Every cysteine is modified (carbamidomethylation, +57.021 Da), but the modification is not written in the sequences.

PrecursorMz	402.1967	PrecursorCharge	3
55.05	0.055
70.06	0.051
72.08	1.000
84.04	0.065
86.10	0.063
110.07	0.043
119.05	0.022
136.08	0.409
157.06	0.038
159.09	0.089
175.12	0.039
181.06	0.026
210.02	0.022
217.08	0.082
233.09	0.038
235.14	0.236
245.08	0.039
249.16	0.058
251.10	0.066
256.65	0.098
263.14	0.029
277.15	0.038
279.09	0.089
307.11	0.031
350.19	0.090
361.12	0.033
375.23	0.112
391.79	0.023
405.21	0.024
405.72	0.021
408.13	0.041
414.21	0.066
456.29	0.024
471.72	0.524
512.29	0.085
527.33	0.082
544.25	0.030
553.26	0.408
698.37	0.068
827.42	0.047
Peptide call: VYDEWHVTR
How sure: firm, 99%
Chemical formula: C55H77N15O16 | Calculated mass: 1203.5673 Da | Precursor mass error: +0.8 ppm | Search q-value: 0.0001 | Protein match: succinate dehydrogenase (sdhA, I3R8D5) | Protein positions: 147-155 | Protein's organism: Haloferax mediterranei | Precursor neutral mass: 1203.568 Da
Fragment ions:
175.12 → y1
375.23 → y3
512.29 → y4
256.65 → y4^2
698.37 → y5
827.42 → y6
414.21 → y6^2
471.72 → y7^2
553.26 → y8^2
263.14 → b2
405.21 → y6-H2O^2
544.25 → y8-H2O^2
235.14 → a2
217.08 → int(DE-CO)
245.08 → int(DE)
72.08 → V immonium
84.04 → E-H2O immonium
136.08 → Y immonium
159.09 → W immonium

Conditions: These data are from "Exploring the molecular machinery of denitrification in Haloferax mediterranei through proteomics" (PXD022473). The sample analysed here came from Haloferax mediterranei ATCC 33500. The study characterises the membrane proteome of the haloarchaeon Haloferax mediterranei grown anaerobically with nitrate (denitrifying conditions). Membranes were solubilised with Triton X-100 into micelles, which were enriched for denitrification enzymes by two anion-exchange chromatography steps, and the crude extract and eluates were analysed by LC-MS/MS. Conditions of this sample: strain: R-4 (ATCC 33500); material: membrane fraction (detergent micelles); genotype: wild type; treatment: anaerobic with 50 mM nitrate (denitrifying); time: 6 days anaerobic incubation; medium: 20% salt water with 0.5% yeast extract; extract: Triton X-100 solubilised membrane proteins; method: reversed-phase peptide LC, positive ESI QTOF, Auto MS/MS. Proteolysis was carried out with trypsin. The technique used to fragment the peptides was CID.